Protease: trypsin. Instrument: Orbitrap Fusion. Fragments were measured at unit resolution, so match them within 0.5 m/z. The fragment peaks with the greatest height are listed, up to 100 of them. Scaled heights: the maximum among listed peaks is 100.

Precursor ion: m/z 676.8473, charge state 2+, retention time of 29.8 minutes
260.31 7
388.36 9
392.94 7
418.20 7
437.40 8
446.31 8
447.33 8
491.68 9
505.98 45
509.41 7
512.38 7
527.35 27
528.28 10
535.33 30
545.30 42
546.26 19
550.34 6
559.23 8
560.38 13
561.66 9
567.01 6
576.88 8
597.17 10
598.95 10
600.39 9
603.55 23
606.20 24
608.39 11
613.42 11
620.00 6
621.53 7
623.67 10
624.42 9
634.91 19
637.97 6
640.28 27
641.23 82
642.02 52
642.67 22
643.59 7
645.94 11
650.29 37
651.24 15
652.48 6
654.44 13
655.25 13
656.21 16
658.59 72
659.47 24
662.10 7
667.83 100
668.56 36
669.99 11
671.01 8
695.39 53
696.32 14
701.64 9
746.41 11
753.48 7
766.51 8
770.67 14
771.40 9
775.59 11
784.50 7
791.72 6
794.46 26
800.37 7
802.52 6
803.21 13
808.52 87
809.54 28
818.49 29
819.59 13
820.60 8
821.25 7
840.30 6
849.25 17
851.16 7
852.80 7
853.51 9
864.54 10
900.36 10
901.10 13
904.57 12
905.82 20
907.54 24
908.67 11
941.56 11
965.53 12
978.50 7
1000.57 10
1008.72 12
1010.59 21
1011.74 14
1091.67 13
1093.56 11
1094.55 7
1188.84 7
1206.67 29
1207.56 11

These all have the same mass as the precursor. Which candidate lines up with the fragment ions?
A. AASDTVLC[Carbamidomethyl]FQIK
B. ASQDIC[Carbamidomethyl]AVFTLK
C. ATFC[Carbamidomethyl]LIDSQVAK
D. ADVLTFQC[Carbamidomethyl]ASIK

(A)

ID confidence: 99%
Ions assigned: 260.31: y2; 388.36: y3; 418.20: a5; 446.31: b5; 527.35: b6-18; 528.28: b6-18 13C; 535.33: y4; 545.30: b6; 546.26: b6 13C; 641.23: y11^2+; 658.59: b7; 659.47: b7 13C; 667.83: prec-18^2+; 695.39: y5; 696.32: y5 13C; 800.37: b8-18; 808.52: y6; 809.54: y6 13C; 818.49: b8; 819.59: b8 13C; 907.54: y7; 908.67: y7 13C; 965.53: b9; 1008.72: y8; 1093.56: b10; 1094.55: b10 13C; 1206.67: b11; 1207.56: b11 13C